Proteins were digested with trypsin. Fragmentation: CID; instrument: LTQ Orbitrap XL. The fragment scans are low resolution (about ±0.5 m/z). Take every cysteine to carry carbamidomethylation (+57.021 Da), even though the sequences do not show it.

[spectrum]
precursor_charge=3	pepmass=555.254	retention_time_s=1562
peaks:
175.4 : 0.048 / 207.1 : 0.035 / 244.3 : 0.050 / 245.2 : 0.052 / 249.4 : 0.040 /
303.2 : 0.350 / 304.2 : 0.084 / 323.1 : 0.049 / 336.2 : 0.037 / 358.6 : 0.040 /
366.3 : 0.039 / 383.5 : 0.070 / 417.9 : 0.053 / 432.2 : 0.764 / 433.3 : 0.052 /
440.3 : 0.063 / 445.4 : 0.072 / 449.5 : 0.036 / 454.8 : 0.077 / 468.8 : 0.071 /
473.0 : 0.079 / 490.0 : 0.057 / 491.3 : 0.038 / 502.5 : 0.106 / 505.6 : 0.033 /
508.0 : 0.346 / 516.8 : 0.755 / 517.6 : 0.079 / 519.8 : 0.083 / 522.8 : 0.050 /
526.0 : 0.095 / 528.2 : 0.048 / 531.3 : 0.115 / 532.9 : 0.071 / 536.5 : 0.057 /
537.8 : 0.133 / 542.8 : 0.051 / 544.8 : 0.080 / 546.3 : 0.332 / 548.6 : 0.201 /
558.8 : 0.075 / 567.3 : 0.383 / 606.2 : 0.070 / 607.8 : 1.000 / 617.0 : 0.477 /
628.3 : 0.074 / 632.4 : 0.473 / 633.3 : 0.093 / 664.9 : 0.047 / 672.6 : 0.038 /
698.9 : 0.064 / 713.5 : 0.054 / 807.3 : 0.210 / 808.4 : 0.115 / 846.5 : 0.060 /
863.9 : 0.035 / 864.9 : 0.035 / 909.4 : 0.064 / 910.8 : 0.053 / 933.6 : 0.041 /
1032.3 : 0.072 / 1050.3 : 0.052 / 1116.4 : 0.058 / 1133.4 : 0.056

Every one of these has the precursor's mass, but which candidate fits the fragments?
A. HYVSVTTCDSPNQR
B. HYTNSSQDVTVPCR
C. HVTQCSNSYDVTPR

B = HYTNSSQDVTVPCR. b and y ions matched in the spectrum: 5 for A, 13 for B and 3 for C.

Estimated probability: 0.99
Fragment ions:
y3 432.2
y3 13C 433.3
b9-H2O(2+) 508.0
b9(2+) 516.8
y4 or y9(2+) 531.3
b10(2+) 567.3
b11-H2O(2+) 607.8
b11(2+) 617.0
y5 632.4
y5 13C 633.3
y6-H2O 713.5
y7 846.5
b10 1133.4